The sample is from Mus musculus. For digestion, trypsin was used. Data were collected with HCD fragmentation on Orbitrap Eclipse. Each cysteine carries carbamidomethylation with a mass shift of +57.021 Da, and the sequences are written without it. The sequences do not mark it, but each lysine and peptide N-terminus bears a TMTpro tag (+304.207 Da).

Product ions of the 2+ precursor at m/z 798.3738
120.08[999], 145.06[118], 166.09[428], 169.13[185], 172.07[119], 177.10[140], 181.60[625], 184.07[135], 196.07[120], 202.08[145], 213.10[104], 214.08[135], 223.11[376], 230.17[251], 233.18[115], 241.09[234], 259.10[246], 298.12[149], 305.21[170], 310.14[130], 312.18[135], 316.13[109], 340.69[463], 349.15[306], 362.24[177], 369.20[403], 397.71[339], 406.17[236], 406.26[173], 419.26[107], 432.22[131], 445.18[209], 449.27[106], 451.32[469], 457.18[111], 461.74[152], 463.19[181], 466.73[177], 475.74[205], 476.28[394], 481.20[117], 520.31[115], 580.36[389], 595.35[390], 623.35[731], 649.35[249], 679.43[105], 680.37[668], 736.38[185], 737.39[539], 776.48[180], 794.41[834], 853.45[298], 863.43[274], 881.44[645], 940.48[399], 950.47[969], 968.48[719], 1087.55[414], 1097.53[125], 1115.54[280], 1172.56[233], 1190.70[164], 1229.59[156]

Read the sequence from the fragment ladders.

The precursor ion at m/z 798.3738 carries charge 2+, so its neutral mass is 1594.733 Da.

Here is the y series, read from the C-terminus and starting from water plus a proton (19.018):
y1 166.09: +147.07 = F
y2 223.11: +57.02 = G
y3 310.14: +87.03 = S
y? 481.20: +171.06 = tentatively G + N, order unknown
Last y ion to whole peptide (MH+): 1114.54 = unidentified residues

b-ion ladder, read starting at the N-terminus, from a single proton (1.007):
b1 362.24: +361.23 = G with the terminal +304.21
b2 419.26: +57.02 = G
b3 476.28: +57.02 = G
b4 623.35: +147.07 = F
b5 680.37: +57.02 = G
b6 737.39: +57.02 = G
b7 794.41: +57.02 = G
b8 881.44: +87.03 = S
b9 968.48: +87.04 = S
b10 1115.54: +147.06 = F
b11 1172.56: +57.02 = G
b12 1229.59: +57.03 = G

b 1229.59 plus y 310.14 differs from the neutral mass plus two protons by 57.02 = G

The peptide in the match is GGGFGGGSSFGGGSGF, at 1594.734 Da by calculation.

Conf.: 99%
Annotated peaks: 120.08 is immonium F, 145.06 is internal-GS, 166.09 is y(1), 172.07 is internal-GGG, 184.07 is internal-GGS-18, 202.08 is internal-GGS, 223.11 is y(2), 259.10 is internal-GGGS, 305.21 is tag ion, 310.14 is y(3), 349.15 is y(4)-18, 362.24 is b(1), 406.17 is y(5)-18, 419.26 is b(2), 463.19 is y(6)-18, 476.28 is b(3), 481.20 is y(6), 595.35 is a(4), 623.35 is b(4), 680.37 is b(5), 737.39 is b(6), 794.41 is b(7), 853.45 is a(8), 863.43 is b(8)-18, 881.44 is b(8), 940.48 is a(9), 950.47 is b(9)-18, 968.48 is b(9), 1087.55 is a(10), 1097.53 is b(10)-18, 1115.54 is b(10), 1172.56 is b(11), 1229.59 is b(12)